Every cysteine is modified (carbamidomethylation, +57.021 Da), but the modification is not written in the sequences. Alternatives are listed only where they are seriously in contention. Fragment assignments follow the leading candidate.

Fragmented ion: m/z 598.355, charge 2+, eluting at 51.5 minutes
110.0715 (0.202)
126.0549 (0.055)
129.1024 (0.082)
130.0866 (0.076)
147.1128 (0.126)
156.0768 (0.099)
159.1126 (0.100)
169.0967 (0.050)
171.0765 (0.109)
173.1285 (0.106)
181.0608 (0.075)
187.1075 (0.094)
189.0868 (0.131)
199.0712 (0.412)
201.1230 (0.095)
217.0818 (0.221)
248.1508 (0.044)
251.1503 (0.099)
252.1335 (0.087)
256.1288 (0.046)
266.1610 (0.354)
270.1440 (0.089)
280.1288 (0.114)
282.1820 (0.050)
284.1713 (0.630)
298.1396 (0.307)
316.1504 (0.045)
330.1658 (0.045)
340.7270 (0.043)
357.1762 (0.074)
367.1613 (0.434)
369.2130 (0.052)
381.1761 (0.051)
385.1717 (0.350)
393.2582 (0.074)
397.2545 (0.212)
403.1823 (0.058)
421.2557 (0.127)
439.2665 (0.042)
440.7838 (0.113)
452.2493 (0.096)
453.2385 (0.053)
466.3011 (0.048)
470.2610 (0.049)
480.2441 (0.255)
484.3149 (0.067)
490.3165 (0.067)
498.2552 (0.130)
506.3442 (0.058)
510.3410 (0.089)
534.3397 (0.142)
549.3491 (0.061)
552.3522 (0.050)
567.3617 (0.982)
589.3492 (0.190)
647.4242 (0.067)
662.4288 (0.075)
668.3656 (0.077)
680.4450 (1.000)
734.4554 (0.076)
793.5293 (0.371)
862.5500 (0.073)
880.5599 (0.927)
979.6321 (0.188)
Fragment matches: 147.1128 = y1 +K; 284.1713 = y2 +H; 397.2545 = y3 +I; 510.3410 = y4 +L; 567.3617 = y5 +G; 680.4450 = y6 +L; 340.7270 = y6(2+); 793.5293 = y7 +L; 880.5599 = y8 +S; 440.7838 = y8(2+); 979.6321 = y9 +V; 490.3165 = y9(2+); 217.0818 = b2 +ES; 316.1504 = b3 +V; 403.1823 = b4 +S; 129.1024 = y1-H2O; 130.0866 = y1-NH3; 266.1610 = y2-H2O; 862.5500 = y8-H2O; 199.0712 = b2-H2O; 298.1396 = b3-H2O; 385.1717 = b4-H2O; 498.2552 = b5-H2O; 668.3656 = b7-H2O; 189.0868 = a2; 589.3492 = precursor-H2O(2+); 159.1126 = int(SV-CO); 169.0967 = int(SV-H2O); 173.1285 = int(SL-CO); 187.1075 = int(SV); 201.1230 = int(SL); 251.1503 = int(IH); 421.2557 = int(GLIH); 110.0715 = Imm-H
Rank 1: ESVSLLGLIHK
Estimated confidence: confident
Other contenders: nothing close
Modified residues: none; Chemical formula: C54H94N14O16; Monoisotopic mass: 1194.6972 Da; Explained intensity: 75%; Cleavages seen: 9 of 10; Observed mass: 1194.695 Da; Order not fixed by the main ion series: E1-S2

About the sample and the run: Source organism: Homo sapiens. Precursors were fragmented using HCD.